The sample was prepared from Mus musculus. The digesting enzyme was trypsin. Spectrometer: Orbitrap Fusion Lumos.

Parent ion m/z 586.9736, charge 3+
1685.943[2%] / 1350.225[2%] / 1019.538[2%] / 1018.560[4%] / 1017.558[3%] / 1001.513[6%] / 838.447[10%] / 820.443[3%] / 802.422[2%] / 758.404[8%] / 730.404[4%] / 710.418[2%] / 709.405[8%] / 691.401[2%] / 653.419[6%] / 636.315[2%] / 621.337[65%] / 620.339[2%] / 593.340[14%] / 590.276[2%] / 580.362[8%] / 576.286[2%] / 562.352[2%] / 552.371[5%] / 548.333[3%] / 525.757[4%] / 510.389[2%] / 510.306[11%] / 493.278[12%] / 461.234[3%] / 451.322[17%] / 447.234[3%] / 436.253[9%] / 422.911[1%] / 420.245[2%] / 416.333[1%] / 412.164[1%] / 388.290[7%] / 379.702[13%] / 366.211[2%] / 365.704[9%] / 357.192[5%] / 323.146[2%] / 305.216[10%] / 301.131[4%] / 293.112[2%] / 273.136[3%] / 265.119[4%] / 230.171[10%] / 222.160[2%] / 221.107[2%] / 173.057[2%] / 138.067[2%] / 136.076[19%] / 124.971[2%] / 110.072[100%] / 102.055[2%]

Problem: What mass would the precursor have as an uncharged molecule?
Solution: With 1.00728 as the proton mass, (m/z − 1.00728) × 3 = 1757.899 Da.

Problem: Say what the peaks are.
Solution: 451.322 -> y1 +K(+304.21) | 580.362 -> y2 +E | 709.405 -> y3 +E | 838.447 -> y4 +E | 1001.513 -> y5 +Y | 436.253 -> b1 +(+304.21)-M | 493.278 -> b2 +G | 621.337 -> b3 +Q | 758.404 -> b4 +H | 379.702 -> b4^2 | 461.234 -> b5^2 +Y | 525.757 -> b6^2 +E | 590.276 -> b7^2 +E | 562.352 -> y2-H2O | 691.401 -> y3-H2O | 820.443 -> y4-H2O | 593.340 -> a3 | 730.404 -> a4 | 265.119 -> YE-CO internal | 273.136 -> HY-CO internal | 293.112 -> YE internal | 301.131 -> HY internal | 323.146 -> GQH internal | 102.055 -> imm. E | 110.072 -> imm. H | 136.076 -> imm. Y | 305.216 -> cleaved tag

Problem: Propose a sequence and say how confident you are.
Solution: (+304.21)-MGQHYEEEK(+304.21)
Match probability: 0.99